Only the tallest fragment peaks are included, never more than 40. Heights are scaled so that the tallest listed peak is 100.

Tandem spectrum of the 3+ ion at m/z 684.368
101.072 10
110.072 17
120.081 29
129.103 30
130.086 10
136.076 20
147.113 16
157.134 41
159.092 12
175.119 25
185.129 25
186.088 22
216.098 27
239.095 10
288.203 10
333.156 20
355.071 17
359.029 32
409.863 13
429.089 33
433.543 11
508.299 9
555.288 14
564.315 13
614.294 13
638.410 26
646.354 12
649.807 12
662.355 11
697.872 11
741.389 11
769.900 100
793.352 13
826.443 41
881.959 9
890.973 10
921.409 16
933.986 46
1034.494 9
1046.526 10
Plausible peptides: {"ALSQLGSAVEVNEDIPPRR": "good"}
Mods: none
Formula: C87H147N27O30
Monoisotopic mass: 2050.0807 Da
Protein: STAM-binding protein (STAMBP, O95630)
Organism: Homo sapiens
Residues whose order the peaks leave open: A1-L2, S3-Q4, V9-D14, I15-R18
Assigned peaks: y1 (175.119), y5 (638.410), y11++ (662.355), y12++ (697.872), y13++ (741.389), y14++ (769.900), y15++ (826.443), y17++ (933.986), b2 (185.129), y4-NH3 (508.299), y16-NH3++ (881.959), a2 (157.134), int SQ (216.098), imm(Q) (101.072)

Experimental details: The sample originates from Homo sapiens. Proteins were proteolysed with trypsin. Peptides were fragmented with HCD.